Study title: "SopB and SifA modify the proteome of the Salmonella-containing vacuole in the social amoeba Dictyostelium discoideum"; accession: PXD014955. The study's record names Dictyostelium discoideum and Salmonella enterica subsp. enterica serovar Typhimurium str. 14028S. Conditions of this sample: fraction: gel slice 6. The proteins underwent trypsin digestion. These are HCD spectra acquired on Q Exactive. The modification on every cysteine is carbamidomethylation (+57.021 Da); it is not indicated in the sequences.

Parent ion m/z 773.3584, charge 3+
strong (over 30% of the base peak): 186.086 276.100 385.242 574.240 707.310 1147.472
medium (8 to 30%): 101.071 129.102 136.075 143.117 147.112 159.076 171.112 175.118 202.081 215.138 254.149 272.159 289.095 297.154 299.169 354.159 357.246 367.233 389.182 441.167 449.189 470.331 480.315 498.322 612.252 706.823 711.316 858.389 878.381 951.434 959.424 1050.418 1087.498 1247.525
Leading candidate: GITLLASSGDQGAPGDGNPSCTSR
Match confidence: 90%
Formula: C92H152N30O38S
Precursor mass error: -3.1 ppm
Intensity explained: 58%
Backbone bonds with an ion: 9 of 23
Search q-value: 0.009
Protein: Peptidase S53 domain-containing protein (DDB_G0290333, Q54G77)
Location: 353-376
Species: Dictyostelium discoideum
Observed mass: 2317.053 Da
Order taken from the database: G1-I2, A6-A13, G15-D16, G17-N18, P19-S23
What each peak is: immonium Q at 101.071; a2 at 143.117; AS internal at 159.076; b2 at 171.112; y1 at 175.118; QG internal at 186.086; IT internal at 215.138; b3-H2O at 254.149; b3 at 272.159; y6++ at 354.159; a4 at 357.246; b4-H2O at 367.233; b4 at 385.242; a5 at 470.331; b5-H2O at 480.315; b5 at 498.322; y11++ at 574.240; y6 at 707.310; y8 at 878.381; y10 at 1050.418; y11 at 1147.472